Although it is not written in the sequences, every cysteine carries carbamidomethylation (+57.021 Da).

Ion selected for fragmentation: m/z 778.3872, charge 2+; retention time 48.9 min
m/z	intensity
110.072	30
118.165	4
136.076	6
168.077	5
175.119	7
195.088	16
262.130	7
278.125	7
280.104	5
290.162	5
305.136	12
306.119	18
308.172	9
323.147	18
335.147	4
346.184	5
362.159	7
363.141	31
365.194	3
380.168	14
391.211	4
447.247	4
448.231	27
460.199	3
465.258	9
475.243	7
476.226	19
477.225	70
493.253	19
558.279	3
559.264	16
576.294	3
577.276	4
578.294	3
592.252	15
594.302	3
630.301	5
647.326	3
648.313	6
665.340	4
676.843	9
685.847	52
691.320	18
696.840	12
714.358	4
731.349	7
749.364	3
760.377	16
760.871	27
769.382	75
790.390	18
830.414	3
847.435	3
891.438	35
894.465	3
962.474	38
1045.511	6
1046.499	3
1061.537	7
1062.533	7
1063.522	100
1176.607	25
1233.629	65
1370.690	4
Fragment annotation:
- immonium H, 110.072
- b2-H2O, 168.077
- y1, 175.119
- int. GH, 195.088
- b3-H2O, 305.136
- b3-NH3, 306.119
- int. HGI, 308.172
- b3, 323.147
- y3, 346.184
- b4-H2O, 362.159
- b4-NH3, 363.141
- int. GHGI, 365.194
- b4, 380.168
- y4-NH3, 460.199
- a5, 465.258
- b5-H2O, 475.243
- b5-NH3, 476.226
- y4, 477.225
- b5, 493.253
- b6-H2O, 576.294
- b6-NH3, 577.276
- y5, 592.252
- b6, 594.302
- b7-H2O, 647.326
- b7-NH3, 648.313
- b7, 665.340
- y13-H2O++, 676.843
- y13++, 685.847
- y6, 691.320
- y14++, 714.358
- b8-NH3, 749.364
- prec-H2O++, 769.382
- y7, 790.390
- y8, 891.438
- y9, 962.474
- y10-H2O, 1045.511
- y10-NH3, 1046.499
- b11-H2O, 1061.537
- b11-NH3, 1062.533
- y10, 1063.522
- y11, 1176.607
- y12, 1233.629
- y13, 1370.690
Possible identities:
* QGHGITATVVDMGNR: 99%
Modified residues: none
Formula: C63H106N22O22S
Precursor mass error: +1.7 ppm
Share of listed intensity explained: 83%
Bond coverage: 13 of 14
Species: Segatella baroniae
Neutral mass: 1554.760 Da
Residues the ladder does not order: G13-N14

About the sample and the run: The biological source of the sample is Segatella baroniae B14. Prevotella bryantii B14 was grown anaerobically with or without monensin (ethanol vehicle control) and sampled over 72 h for label-free proteomics. The design compares monensin-treated and control cultures across time points, with triplicate cultures. Conditions of this sample: strain: B14; material: cells; medium: M2-B. Peptides were produced with trypsin as the protease. The instrument in this experiment was Q Exactive HF; ions were fragmented by HCD.